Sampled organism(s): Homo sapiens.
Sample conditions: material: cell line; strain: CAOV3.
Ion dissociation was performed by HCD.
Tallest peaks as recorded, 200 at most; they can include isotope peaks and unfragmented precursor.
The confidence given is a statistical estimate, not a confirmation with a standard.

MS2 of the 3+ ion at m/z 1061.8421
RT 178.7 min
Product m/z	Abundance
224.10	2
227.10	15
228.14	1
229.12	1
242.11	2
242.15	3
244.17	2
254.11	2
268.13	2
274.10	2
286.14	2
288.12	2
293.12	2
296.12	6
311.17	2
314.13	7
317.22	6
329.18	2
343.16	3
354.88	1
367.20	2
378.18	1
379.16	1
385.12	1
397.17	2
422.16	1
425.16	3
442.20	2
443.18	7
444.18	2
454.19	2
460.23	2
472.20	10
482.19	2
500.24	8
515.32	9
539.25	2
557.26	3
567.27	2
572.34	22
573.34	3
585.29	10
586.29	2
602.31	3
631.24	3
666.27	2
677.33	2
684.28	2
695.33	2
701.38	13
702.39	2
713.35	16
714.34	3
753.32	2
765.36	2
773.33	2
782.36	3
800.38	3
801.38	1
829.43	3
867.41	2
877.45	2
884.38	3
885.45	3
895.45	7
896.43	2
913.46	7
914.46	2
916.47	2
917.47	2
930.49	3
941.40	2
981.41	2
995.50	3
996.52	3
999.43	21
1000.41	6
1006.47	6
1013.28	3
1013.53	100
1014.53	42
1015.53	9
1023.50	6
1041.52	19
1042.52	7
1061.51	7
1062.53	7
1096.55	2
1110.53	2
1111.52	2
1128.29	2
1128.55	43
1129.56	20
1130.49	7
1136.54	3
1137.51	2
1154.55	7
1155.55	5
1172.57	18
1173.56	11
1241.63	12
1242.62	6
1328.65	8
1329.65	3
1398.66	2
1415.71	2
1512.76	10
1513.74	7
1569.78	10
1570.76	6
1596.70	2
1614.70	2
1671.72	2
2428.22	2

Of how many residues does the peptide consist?
It contains 31 residues.

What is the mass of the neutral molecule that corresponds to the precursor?
Mass (neutral) 3182.504 Da, computed as (m/z − 1.00728) × 3.

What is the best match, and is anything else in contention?
PSTGELQSLQMPESEGPSSLDPSQEGPTGLK
Confidence: firm, 99%

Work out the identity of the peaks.
317.22 -> y3 | 515.32 -> y5 | 572.34 -> y6 | 701.38 -> y7 | 829.43 -> y8 | 916.47 -> y9 | 1013.53 -> y10 | 1128.55 -> y11 | 1241.63 -> y12 | 1328.65 -> y13 | 1415.71 -> y14 | 1512.76 -> y15 | 1569.78 -> y16 | 1006.47 -> y20++ | 286.14 -> b3 | 343.16 -> b4 | 472.20 -> b5 | 585.29 -> b6 | 713.35 -> b7 | 800.38 -> b8 | 913.46 -> b9 | 1041.52 -> b10 | 1172.57 -> b11 | 1398.66 -> b13 | 1614.70 -> b15 | 1671.72 -> b16 | 995.50 -> y10-H2O | 1110.53 -> y11-H2O | 268.13 -> b3-H2O | 454.19 -> b5-H2O | 567.27 -> b6-H2O | 695.33 -> b7-H2O | 782.36 -> b8-H2O | 895.45 -> b9-H2O | 896.43 -> b9-NH3 | 1023.50 -> b10-H2O | 1154.55 -> b11-H2O | 1596.70 -> b15-H2O | 224.10 -> internal GPS-H2O | 227.10 -> internal PE | 229.12 -> internal LD | 242.11 -> internal GPS | 242.15 -> internal LQ | 274.10 -> internal SEG | 296.12 -> internal PES-H2O | 311.17 -> internal LQS-H2O | 314.13 -> internal PES | 329.18 -> internal LQS | 442.20 -> internal PSQE | 443.18 -> internal PESE | 500.24 -> internal PSSLD | 586.29 -> b6 13C | 702.39 -> y7 13C | 801.38 -> b8 13C | 914.46 -> b9 13C | 917.47 -> y9 13C | 1014.53 -> y10 13C | 1015.53 -> y10 13C2 | 1042.52 -> b10 13C | 1111.52 -> y11-H2O 13C | 1129.56 -> y11 13C | 1155.55 -> b11-H2O 13C | 1329.65 -> y13 13C

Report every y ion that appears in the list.
y3, y5, y6, y7, y8, y9, y10, y11, y12, y13, y14, y15, y16 and y20.

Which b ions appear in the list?
b3, b4, b5, b6, b7, b8, b9, b10, b11, b13, b15 and b16.